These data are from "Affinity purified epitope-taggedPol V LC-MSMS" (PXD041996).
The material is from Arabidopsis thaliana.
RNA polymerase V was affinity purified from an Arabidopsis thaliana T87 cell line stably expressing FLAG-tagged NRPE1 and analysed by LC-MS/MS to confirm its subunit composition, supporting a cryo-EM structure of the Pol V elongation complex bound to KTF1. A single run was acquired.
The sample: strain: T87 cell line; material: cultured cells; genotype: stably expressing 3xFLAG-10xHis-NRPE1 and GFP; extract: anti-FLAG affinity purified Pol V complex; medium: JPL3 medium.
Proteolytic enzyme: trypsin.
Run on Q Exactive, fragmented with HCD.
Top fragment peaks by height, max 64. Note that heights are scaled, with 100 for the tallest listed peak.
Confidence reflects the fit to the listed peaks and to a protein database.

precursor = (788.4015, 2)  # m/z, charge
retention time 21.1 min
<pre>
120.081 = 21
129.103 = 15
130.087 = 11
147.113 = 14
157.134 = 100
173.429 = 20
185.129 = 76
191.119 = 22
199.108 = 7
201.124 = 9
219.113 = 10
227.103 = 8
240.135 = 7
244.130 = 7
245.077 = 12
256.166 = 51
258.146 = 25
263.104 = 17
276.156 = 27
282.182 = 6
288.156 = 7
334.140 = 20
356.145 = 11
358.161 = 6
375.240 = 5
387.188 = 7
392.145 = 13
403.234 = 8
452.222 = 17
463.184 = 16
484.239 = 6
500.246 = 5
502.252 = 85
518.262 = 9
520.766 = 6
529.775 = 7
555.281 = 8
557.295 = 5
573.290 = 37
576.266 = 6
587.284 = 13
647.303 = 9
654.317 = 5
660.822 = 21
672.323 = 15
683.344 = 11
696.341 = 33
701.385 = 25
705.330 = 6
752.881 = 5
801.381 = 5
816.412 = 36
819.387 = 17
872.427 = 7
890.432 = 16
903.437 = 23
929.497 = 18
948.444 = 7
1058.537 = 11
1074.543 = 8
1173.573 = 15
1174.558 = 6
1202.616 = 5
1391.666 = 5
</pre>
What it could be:
* AIAFDEIDKAPEEK (very strong, 99%)
Mass error: +3.6 ppm
Share of listed intensity explained: 81%
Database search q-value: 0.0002
Observed mass: 1574.788 Da
Stretches of unproven order: P11-E12
Explained peaks: imm. F 120.081, y1-H2O 129.103, y1-NH3 130.087, y1 147.113, a2 157.134, b2 185.129, int. AF-CO 191.119, int. PE-CO 199.108, int. AF 219.113, int. PE 227.103, int. DK 244.130, int. DE 245.077, b3 256.166, y2-H2O 258.146, int. FD 263.104, y2 276.156, int. AFD 334.140, int. PEE 356.145, int. DEI 358.161, a4 375.240, y3-H2O 387.188, int. FDE 392.145, b4 403.234, int. AFDE 463.184, y4-H2O 484.239, y4 502.252, b5 518.262, y9-H2O++ 520.766, y9++ 529.775, y5-H2O 555.281, y5 573.290, y10++ 587.284, b6 647.303, y11++ 660.822, y12++ 696.341, y6 701.385, y13++ 752.881, y7 816.412, y8 929.497, y9 1058.537, b10 1074.543, y10 1173.573, y12 1391.666